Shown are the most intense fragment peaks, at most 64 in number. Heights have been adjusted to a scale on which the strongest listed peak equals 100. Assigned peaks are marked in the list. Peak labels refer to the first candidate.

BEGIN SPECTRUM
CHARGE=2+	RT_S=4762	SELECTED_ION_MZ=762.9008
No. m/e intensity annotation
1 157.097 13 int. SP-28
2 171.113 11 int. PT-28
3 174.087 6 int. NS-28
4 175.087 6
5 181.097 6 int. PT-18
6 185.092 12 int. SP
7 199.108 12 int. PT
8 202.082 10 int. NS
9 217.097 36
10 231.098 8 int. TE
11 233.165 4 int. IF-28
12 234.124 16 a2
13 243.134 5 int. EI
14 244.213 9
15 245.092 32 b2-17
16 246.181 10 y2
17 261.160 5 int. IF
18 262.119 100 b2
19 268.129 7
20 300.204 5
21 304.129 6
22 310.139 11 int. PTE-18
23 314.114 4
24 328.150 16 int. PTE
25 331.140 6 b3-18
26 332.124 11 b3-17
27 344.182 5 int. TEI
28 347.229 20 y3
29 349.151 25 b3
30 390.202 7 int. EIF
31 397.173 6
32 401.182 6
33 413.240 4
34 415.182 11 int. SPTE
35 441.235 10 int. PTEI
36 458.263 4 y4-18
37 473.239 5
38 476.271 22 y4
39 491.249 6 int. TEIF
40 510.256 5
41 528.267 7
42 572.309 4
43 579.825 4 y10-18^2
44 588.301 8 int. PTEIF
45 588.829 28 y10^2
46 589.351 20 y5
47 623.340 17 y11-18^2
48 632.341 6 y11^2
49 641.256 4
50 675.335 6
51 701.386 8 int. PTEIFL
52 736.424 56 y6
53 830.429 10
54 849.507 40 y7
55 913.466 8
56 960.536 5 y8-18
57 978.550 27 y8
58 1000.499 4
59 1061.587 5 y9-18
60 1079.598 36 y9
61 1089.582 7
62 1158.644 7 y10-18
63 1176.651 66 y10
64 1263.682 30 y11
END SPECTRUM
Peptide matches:
  FNSPTEIFLETVK (0.99)
Modified residues: none | Monoisotopic mass: 1523.7872 Da | Backbone bonds with an ion: 10 of 12 | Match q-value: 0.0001 | Residues the ladder does not order: F1-N2, V12-K13

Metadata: The sample was prepared from Entamoeba histolytica HM-1:IMSS. Conditions of this sample: strain: HM-1:IMSS; material: trophozoites; genotype: empty vector (pEhEx-HA mock); treatment: DSP crosslinking; medium: BIS medium; extract: anti-HA co-immunoprecipitation eluate. Protease: trypsin. The instrument used was Orbitrap Fusion Lumos.